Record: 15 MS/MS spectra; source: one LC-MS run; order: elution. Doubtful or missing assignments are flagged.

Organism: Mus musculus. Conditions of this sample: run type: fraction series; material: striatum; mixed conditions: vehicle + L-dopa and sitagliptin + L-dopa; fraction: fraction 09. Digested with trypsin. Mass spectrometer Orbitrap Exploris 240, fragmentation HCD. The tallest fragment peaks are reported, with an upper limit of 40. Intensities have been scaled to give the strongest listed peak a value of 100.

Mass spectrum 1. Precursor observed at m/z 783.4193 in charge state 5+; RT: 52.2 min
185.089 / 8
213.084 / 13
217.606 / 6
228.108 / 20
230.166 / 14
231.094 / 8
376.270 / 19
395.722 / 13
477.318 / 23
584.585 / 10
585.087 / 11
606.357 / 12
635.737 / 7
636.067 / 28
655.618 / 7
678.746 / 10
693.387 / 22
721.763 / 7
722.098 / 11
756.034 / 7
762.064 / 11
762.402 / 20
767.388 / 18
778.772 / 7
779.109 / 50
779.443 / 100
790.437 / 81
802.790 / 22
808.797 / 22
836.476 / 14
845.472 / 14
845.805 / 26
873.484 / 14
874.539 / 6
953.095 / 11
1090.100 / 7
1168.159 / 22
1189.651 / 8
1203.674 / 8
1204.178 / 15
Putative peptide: (+229.16)-K(+229.16)K(+229.16)K(+229.16)PFMLDEEGDAQTEETQPSETK(+229.16) isolated at M+1 (0.65); alternatively (+229.16)-K(+229.16)K(+229.16)K(+229.16)PFMLDEEGDAQTEETQ(+0.98)PSETK(+229.16) (0.15); alternatively (+229.16)-K(+229.16)K(+229.16)K(+229.16)PFMLDEEGDAQ(+0.98)TEETQPSETK(+229.16) (0.10)
The 1 Da shift has two readings: isotope or deamidation.
Ions assigned under the best match: {"PS internal": 185.089, "TE-H2O internal": 213.084, "tag ion": 230.166, "TE internal": 231.094, "y1+": 376.270, "y5++": 395.722, "y2+": 477.318, "y3+": 606.357, "b8+++": 635.737, "b8+++ M+1": 636.067, "b9+++": 678.746, "y4+": 693.387, "b10+++": 721.763, "b10+++ M+1": 722.098, "b12+++": 779.109, "b12+++ M+1": 779.443, "y5+": 790.437, "b13+++": 802.790, "b14+++": 845.472, "b14+++ M+1": 845.805, "b8++": 953.095, "b12++": 1168.159, "b13++": 1203.674, "b13++ M+1": 1204.178}

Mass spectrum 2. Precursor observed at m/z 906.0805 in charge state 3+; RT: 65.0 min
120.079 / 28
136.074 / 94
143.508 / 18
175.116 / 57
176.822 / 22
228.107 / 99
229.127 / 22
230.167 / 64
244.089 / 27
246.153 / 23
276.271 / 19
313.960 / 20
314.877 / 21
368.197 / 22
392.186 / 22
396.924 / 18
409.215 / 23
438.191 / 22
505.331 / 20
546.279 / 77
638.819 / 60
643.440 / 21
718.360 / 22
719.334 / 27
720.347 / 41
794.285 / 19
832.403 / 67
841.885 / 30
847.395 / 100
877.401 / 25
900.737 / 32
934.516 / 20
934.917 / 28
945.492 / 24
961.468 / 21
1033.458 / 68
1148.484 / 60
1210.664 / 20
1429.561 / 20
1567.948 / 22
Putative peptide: (+229.16)-AYRDNLEANYQN(+0.98)ADQYFYAR isolated at M+1 (0.90)
Ions assigned: {"immonium F": 120.079, "immonium Y": 136.074, "y1+": 175.116, "y2-NH3+": 229.127, "tag ion": 230.167, "QN(+0.98) internal": 244.089, "y2+": 246.153, "b4++": 368.197, "y3-NH3+": 392.186, "y3+": 409.215, "b7++": 546.279, "b9++": 638.819, "b4-NH3+": 718.360, "y5+": 719.334, "b10++": 720.347, "b5-NH3+": 832.403, "b12++": 841.885, "y6+": 847.395, "b13++": 877.401, "b14++": 934.917, "b6-NH3+": 945.492, "y8+": 1033.458, "y9+": 1148.484}

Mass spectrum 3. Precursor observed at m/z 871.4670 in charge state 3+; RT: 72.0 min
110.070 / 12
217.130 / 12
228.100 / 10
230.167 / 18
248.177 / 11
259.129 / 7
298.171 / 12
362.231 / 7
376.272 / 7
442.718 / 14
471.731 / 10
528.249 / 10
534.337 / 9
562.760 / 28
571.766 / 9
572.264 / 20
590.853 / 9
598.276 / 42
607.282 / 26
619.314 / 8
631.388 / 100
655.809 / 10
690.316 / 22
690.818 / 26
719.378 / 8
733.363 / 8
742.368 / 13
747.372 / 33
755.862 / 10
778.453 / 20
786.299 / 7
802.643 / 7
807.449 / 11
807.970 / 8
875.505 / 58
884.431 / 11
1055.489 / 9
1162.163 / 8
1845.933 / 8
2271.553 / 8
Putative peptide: (+229.16)-TSNSQHGNSAPSLLIPFPGTK(+229.16) isolated at M+1 (0.99)
Ions assigned: {"immonium H": 110.070, "tag ion": 230.167, "PSL internal": 298.171, "y1+": 376.272, "b6++": 442.718, "b8++": 528.249, "y3+": 534.337, "b9-H2O++": 562.760, "b9++": 571.766, "b9++ M+1": 572.264, "b10-H2O++": 598.276, "b10++": 607.282, "b4+": 619.314, "y4+": 631.388, "b11++": 655.809, "b12-H2O++": 690.316, "b12-NH3++": 690.818, "a5+": 719.378, "b5+": 747.372, "b13++": 755.862, "y5+": 778.453, "y6+": 875.505, "b6+": 884.431, "b8+": 1055.489}

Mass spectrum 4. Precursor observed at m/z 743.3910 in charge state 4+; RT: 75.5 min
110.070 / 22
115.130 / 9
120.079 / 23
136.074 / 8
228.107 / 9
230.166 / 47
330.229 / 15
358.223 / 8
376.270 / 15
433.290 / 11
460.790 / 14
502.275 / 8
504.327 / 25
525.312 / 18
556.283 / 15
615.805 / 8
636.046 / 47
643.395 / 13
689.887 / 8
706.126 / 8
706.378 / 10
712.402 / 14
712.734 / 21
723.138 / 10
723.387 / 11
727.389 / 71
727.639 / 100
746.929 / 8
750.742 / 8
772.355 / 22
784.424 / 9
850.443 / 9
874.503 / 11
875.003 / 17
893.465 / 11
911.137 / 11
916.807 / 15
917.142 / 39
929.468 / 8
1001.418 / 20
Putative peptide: (+229.16)-QM(+15.99)DTNN(+0.98)DGK(+229.16)LSLEEFIRGAK(+229.16) (0.45); alternatively (+229.16)-QM(+15.99)DTN(+0.98)NDGK(+229.16)LSLEEFIRGAK(+229.16) (0.40); alternatively (+229.16)-QM(+15.99)DTNNDGK(+229.16)LSLEEFIRGAK(+229.16) isolated at M+1 (0.05)
Ions assigned under the best match: {"immonium F": 120.079, "tag ion": 230.166, "a1+": 330.229, "b1+": 358.223, "y1+": 376.270, "y6++": 460.790, "y3+": 504.327, "y7++": 525.312, "b3-CH4SO+": 556.283, "y13+++": 636.046, "y4-NH3+": 643.395, "y10++": 689.887, "y15+++": 712.734, "precursor-CH4SO++++": 727.389, "precursor-CH4SO++++ M+1": 727.639, "y16+++": 750.742, "y17+++": 784.424, "b7-CH4SO+": 1001.418}

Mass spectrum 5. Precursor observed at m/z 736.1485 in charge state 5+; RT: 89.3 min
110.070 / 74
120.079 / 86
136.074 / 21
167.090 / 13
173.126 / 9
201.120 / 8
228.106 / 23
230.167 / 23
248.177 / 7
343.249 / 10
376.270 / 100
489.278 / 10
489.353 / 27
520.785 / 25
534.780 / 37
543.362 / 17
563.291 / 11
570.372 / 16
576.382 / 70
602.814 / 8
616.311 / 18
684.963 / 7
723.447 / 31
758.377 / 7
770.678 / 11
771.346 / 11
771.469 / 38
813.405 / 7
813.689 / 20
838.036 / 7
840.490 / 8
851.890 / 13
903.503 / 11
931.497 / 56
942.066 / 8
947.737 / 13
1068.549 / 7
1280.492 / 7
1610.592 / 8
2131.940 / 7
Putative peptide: (+229.16)-TLVLDC(+57.02)HYPEDEIGH(+57.02)EDEAESDIFSIK(+229.16) (0.35)
Ions assigned: {"immonium H": 110.070, "immonium F": 120.079, "immonium Y": 136.074, "SI-CO internal": 173.126, "SI internal": 201.120, "tag ion": 230.167, "y1+": 376.270, "y2+": 489.353, "b7++": 534.780, "b3+": 543.362, "y3+": 576.382, "b8++": 616.311, "y4+": 723.447, "b17+++": 770.678, "b5+": 771.469, "b18+++": 813.689, "a6+": 903.503, "b6+": 931.497, "b22+++": 947.737, "b7+": 1068.549}

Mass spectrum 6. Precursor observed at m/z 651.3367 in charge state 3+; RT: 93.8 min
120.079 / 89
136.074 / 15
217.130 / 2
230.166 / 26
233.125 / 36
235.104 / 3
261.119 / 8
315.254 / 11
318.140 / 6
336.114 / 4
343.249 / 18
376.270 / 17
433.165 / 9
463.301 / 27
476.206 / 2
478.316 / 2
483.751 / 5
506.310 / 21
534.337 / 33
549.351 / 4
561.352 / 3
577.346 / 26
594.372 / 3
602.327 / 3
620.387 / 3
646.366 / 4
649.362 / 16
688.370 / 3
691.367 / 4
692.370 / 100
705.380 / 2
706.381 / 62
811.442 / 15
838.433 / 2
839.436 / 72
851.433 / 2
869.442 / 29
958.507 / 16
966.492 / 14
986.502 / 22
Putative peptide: (+229.16)-IYAN(+0.98)FFPYGDASK(+229.16) (0.99)
Ions assigned: {"immonium F": 120.079, "immonium Y": 136.074, "tag ion": 230.166, "PY-CO internal": 233.125, "YA internal": 235.104, "PY internal": 261.119, "a1+": 315.254, "PYG internal": 318.140, "YGD internal": 336.114, "b1+": 343.249, "y1+": 376.270, "PYGD internal": 433.165, "y2+": 463.301, "a2+": 478.316, "y7++": 483.751, "b2+": 506.310, "y3+": 534.337, "a3+": 549.351, "b3+": 577.346, "y4+": 649.362, "y5-H2O+": 688.370, "b4+": 692.370, "y5+": 706.381, "a5+": 811.442, "b5+": 839.436, "y6-H2O+": 851.433, "y6+": 869.442, "a6+": 958.507, "y7+": 966.492, "b6+": 986.502}

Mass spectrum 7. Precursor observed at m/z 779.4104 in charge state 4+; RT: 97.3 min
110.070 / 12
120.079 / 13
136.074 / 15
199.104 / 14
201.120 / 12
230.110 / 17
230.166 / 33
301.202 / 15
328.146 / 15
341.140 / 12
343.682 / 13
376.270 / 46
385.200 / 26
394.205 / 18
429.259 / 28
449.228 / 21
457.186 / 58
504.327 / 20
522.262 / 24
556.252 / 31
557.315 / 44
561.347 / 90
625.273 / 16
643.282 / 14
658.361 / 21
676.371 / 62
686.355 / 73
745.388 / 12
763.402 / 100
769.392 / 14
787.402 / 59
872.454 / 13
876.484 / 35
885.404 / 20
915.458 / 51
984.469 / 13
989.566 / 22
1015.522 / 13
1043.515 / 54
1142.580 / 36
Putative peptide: (+229.16)-AQQETQQVPTEEVSLEVLLSN(+0.98)GQK(+229.16) (0.99)
Ions assigned: {"PT internal": 199.104, "SL internal": 201.120, "TQ internal": 230.110, "tag ion": 230.166, "b1+": 301.202, "PTE internal": 328.146, "y1+": 376.270, "b2+": 429.259, "PTEE internal": 457.186, "y2+": 504.327, "PTEEV internal": 556.252, "b3+": 557.315, "y3+": 561.347, "PTEEVS internal": 643.282, "y4-H2O+": 658.361, "y4+": 676.371, "b4+": 686.355, "y5-H2O+": 745.388, "y5+": 763.402, "b5-H2O+": 769.392, "b5+": 787.402, "y6+": 876.484, "b6+": 915.458, "y7+": 989.566, "a7+": 1015.522, "b7+": 1043.515, "b8+": 1142.580}

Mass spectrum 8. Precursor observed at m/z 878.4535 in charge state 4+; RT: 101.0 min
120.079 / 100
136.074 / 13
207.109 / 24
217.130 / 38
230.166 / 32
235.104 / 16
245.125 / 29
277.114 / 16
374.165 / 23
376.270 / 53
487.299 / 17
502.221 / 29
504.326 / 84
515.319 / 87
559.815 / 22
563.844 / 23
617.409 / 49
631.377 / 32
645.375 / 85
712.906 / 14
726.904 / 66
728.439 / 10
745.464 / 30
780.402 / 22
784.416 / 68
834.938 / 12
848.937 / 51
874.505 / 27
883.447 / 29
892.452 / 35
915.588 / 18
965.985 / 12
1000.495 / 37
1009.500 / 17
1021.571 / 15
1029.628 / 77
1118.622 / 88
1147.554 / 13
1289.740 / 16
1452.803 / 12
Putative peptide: (+229.16)-K(+229.16)NTLNPYYN(+0.98)ESFSFEVPFEQIQK(+229.16) (0.99)
Ions assigned: {"immonium F": 120.079, "immonium Y": 136.074, "SF-CO internal": 207.109, "PF-CO internal": 217.130, "tag ion": 230.166, "SF internal": 235.104, "PF internal": 245.125, "FE internal": 277.114, "PFE internal": 374.165, "y1+": 376.270, "y2-NH3+": 487.299, "PFEQ internal": 502.221, "y2+": 504.326, "b5++": 515.319, "y7++": 559.815, "b6++": 563.844, "y3+": 617.409, "b7++": 645.375, "b8++": 726.904, "y4-NH3+": 728.439, "y4+": 745.464, "b9++": 784.416, "b10++": 848.937, "y5+": 874.505, "b11-H2O++": 883.447, "b11++": 892.452, "b4+": 915.588, "b12++": 965.985, "b13-H2O++": 1000.495, "b13++": 1009.500, "y6+": 1021.571, "b5+": 1029.628, "y7+": 1118.622, "b15++": 1147.554, "b7+": 1289.740, "b8+": 1452.803}

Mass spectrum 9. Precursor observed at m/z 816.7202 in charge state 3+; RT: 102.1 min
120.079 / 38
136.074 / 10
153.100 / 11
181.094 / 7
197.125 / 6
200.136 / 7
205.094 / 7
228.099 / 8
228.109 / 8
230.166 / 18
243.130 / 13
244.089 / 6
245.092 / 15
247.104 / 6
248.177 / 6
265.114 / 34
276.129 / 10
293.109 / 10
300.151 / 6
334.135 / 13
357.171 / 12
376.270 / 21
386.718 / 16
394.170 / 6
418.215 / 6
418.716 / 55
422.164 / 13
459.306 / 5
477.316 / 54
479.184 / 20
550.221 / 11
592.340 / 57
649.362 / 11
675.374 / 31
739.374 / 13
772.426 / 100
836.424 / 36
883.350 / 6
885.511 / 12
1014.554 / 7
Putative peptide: EYFGAFGEIENIELPM(+15.99)DTK(+229.16) (0.90)
Ions assigned: {"immonium F": 120.079, "immonium Y": 136.074, "FG internal": 205.094, "tag ion": 230.166, "EI internal": 243.130, "EN internal": 244.089, "PM(+15.99) internal": 245.092, "a2+": 265.114, "FGA internal": 276.129, "b2+": 293.109, "GEI internal": 300.151, "FGE internal": 334.135, "IEN internal": 357.171, "y1+": 376.270, "y5-CH4SO++": 386.718, "y5++": 418.716, "b3-H2O+": 422.164, "y2-H2O+": 459.306, "y2+": 477.316, "b4-H2O+": 479.184, "b5-H2O+": 550.221, "y3+": 592.340, "y4-CH4SO+": 675.374, "y4+": 739.374, "y5-CH4SO+": 772.426, "y5+": 836.424, "b8-H2O+": 883.350, "y6-CH4SO+": 885.511, "y7-CH4SO+": 1014.554}

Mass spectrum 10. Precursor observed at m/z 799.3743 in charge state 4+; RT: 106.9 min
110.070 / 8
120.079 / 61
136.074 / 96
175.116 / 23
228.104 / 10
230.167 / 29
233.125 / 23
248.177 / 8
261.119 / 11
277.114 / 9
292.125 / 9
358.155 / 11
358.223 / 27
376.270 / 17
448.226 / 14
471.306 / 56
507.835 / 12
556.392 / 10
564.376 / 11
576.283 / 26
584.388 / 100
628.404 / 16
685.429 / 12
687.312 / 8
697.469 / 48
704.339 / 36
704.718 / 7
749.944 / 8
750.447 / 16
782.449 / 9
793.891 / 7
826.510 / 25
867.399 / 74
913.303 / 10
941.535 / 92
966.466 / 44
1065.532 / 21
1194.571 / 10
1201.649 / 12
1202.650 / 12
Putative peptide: (+229.16)-QLIIEDPYYGN(+0.98)DSDFEVVYQQC(+57.02)LR (0.80); alternatively (+229.16)-QLIIEDPYYGNDSDFEVVYQQC(+57.02)LR isolated at M+1 (0.10)
The 1 Da shift has two readings: isotope or deamidation.
Ions assigned under the best match: {"immonium F": 120.079, "immonium Y": 136.074, "y1+": 175.116, "tag ion": 230.167, "PY-CO internal": 233.125, "PY internal": 261.119, "FE internal": 277.114, "YQ internal": 292.125, "IED internal": 358.155, "b1+": 358.223, "y3+": 448.226, "b2+": 471.306, "a3+": 556.392, "y4+": 576.283, "b3+": 584.388, "y5-NH3+": 687.312, "b4+": 697.469, "y5+": 704.339, "b5+": 826.510, "y6+": 867.399, "b6+": 941.535, "y7+": 966.466, "y8+": 1065.532, "y9+": 1194.571, "b8+": 1201.649, "b8+ M+1": 1202.650}

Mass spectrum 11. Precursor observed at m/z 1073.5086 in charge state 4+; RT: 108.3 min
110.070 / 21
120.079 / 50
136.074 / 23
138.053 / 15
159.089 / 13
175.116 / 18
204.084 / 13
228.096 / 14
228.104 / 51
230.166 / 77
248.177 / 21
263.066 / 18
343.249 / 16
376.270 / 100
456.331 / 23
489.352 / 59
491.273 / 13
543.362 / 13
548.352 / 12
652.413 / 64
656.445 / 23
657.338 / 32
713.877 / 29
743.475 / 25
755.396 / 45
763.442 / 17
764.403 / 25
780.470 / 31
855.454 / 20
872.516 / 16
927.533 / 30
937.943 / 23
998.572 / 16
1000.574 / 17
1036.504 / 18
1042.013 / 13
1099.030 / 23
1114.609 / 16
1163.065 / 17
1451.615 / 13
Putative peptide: (+229.16)-LISLSEQNLVDC(+57.02)SHAQGN(+0.98)QGC(+57.02)NGGLM(+15.99)DFAFQYIK(+229.16) isolated at M+1 (0.35); alternatively (+229.16)-LISLSEQNLVDC(+57.02)SHAQ(+0.98)GNQGC(+57.02)NGGLM(+15.99)DFAFQYIK(+229.16) isolated at M+1 (0.25); alternatively (+229.16)-LISLSEQNLVDC(+57.02)SHAQGNQGC(+57.02)N(+0.98)GGLM(+15.99)DFAFQYIK(+229.16) isolated at M+1 (0.20)
Ions assigned under the best match: {"immonium H": 110.070, "immonium F": 120.079, "immonium Y": 136.074, "tag ion": 230.166, "M(+15.99)D internal": 263.066, "b1+": 343.249, "y1+": 376.270, "b2+": 456.331, "y2+": 489.352, "y6-NH3++": 491.273, "b3+": 543.362, "y3+": 652.413, "b4+": 656.445, "b5+": 743.475, "y4-NH3+": 763.442, "y4+": 780.470, "b6+": 872.516, "y5+": 927.533, "y6+": 998.572, "b7+": 1000.574, "b18++": 1099.030, "b8+": 1114.609}

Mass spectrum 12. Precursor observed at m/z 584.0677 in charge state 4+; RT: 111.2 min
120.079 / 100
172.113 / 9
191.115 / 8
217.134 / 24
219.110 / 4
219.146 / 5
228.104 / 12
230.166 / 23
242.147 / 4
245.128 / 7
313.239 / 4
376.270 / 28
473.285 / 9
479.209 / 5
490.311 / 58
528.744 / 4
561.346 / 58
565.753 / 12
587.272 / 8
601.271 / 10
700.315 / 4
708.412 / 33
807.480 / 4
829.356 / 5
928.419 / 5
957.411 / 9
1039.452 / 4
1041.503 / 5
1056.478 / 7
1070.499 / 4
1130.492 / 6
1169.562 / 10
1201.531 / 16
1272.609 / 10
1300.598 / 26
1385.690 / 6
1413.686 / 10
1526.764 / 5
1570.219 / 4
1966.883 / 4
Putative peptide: MLQEDELRDAVLLVFANK(+229.16) (0.99)
Ions assigned: {"immonium F": 120.079, "FA-CO internal": 191.115, "a2+": 217.134, "FA internal": 219.110, "tag ion": 230.166, "LQ internal": 242.147, "b2+": 245.128, "y1+": 376.270, "y2-NH3+": 473.285, "y2+": 490.311, "y3+": 561.346, "b9++": 565.753, "b10++": 601.271, "y4+": 708.412, "y5+": 807.480, "b9+": 1130.492, "b10+": 1201.531, "a11+": 1272.609, "b11+": 1300.598, "a12+": 1385.690, "b12+": 1413.686, "b13+": 1526.764}

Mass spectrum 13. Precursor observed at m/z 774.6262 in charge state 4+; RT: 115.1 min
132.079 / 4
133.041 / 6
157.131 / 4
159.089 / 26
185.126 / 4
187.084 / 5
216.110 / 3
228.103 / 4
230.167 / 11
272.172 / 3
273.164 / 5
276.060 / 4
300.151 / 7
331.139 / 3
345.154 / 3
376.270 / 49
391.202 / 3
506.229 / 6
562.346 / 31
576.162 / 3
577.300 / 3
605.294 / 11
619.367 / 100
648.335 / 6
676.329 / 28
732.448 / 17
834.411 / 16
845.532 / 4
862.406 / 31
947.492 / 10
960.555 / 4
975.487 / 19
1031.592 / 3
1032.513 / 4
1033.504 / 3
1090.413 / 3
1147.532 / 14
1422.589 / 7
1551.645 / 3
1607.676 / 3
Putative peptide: AYRDVAWLGDC(+57.02)DQGC(+57.02)LALADLLGWK(+229.16) (0.99)
Ions assigned: {"immonium C(cam)": 133.041, "LA-CO internal": 157.131, "immonium W": 159.089, "LA internal": 185.126, "tag ion": 230.167, "y2-NH3++": 273.164, "DC(+57.02) internal": 276.060, "LAD internal": 300.151, "GC(+57.02)L internal": 331.139, "C(+57.02)LA internal": 345.154, "y1+": 376.270, "b3+": 391.202, "b4+": 506.229, "y2+": 562.346, "a5+": 577.300, "b5+": 605.294, "y3+": 619.367, "a6+": 648.335, "b6+": 676.329, "y4+": 732.448, "a7+": 834.411, "y5+": 845.532, "b7+": 862.406, "a8+": 947.492, "y6+": 960.555, "b8+": 975.487, "y7+": 1031.592, "b9+": 1032.513, "b10+": 1147.532, "b12+": 1422.589, "b14+": 1607.676}

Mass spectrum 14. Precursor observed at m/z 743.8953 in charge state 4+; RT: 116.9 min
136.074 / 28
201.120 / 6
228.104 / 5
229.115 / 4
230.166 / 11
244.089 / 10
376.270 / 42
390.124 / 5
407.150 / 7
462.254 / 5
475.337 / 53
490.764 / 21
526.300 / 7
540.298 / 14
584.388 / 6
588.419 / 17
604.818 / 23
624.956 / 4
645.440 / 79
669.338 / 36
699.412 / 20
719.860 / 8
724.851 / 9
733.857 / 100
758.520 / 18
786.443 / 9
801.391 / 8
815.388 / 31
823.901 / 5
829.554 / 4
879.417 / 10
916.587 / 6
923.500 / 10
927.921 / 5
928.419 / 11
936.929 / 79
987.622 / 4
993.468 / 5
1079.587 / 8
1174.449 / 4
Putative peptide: (+229.16)-ILQN(+0.98)SHGVEEEYQDLASALGLVK(+229.16) (0.98)
Ions assigned: {"immonium Y": 136.074, "VE-CO internal": 201.120, "VE internal": 229.115, "tag ion": 230.166, "QN(+0.98) internal": 244.089, "y1+": 376.270, "YQD internal": 407.150, "b6++": 462.254, "y2+": 475.337, "b7++": 490.764, "b8++": 540.298, "b3+": 584.388, "y3+": 588.419, "b9++": 604.818, "y4+": 645.440, "b10++": 669.338, "b4+": 699.412, "b11-H2O++": 724.851, "b11++": 733.857, "y5+": 758.520, "b5+": 786.443, "b12++": 815.388, "y6+": 829.554, "b13++": 879.417, "y7+": 916.587, "b6+": 923.500, "b14-H2O++": 927.921, "b14-NH3++": 928.419, "b14++": 936.929, "y8+": 987.622, "b15++": 993.468, "b8+": 1079.587}

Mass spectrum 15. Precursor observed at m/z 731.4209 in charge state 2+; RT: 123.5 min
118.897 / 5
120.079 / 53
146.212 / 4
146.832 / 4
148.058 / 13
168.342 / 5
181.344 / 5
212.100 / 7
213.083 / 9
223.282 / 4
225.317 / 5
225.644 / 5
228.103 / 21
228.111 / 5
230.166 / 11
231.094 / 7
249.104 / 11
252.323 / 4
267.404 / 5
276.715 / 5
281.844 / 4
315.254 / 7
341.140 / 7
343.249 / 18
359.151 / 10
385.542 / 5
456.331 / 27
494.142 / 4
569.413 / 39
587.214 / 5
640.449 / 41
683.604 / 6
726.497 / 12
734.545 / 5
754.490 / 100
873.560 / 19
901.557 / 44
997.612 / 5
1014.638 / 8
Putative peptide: (+229.16)-ILLANFLAQTE (0.99)
Ions assigned: {"immonium F": 120.079, "y1+": 148.058, "tag ion": 230.166, "y2-H2O+": 231.094, "y2+": 249.104, "a1+": 315.254, "b1+": 343.249, "y3-H2O+": 359.151, "b2+": 456.331, "b3+": 569.413, "b4+": 640.449, "a5+": 726.497, "b5+": 754.490, "a6+": 873.560, "b6+": 901.557, "b7-NH3+": 997.612, "b7+": 1014.638}